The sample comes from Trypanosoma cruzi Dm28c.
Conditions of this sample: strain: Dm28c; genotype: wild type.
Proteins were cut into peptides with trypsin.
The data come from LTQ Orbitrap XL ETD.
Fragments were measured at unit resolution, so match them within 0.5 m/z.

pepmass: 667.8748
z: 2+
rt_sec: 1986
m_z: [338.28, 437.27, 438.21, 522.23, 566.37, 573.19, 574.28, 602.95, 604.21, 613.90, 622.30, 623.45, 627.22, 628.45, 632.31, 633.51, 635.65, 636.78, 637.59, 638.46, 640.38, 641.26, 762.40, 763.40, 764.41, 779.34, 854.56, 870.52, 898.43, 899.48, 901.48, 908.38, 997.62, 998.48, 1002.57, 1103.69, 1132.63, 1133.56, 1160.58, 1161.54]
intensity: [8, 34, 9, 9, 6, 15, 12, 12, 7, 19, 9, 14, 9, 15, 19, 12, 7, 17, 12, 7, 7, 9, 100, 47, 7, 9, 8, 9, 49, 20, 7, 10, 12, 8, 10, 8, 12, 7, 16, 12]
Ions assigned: y2 +YR at 338.28; y3 +V at 437.27; y4 +E at 566.37; y6 +PV at 762.40; b5 at 573.19; b8 +PVE at 898.43; b9 +V at 997.62; b10 +Y at 1160.58; y7-17 at 901.48; y8-17 at 1002.57; a8 at 870.52; a10 at 1132.63; y3 isotope at 438.21; y6 isotope at 763.40; b8 isotope at 899.48; b9 isotope at 998.48; b10 isotope at 1161.54
Candidate: LTTTRPVEVYR
Probability: 99%
Monoisotopic mass: 1333.7354 Da; Cleavages seen: 5 of 10; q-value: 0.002; Observed mass: 1333.735 Da; Residues the ladder does not order: L1-R5, P6-V7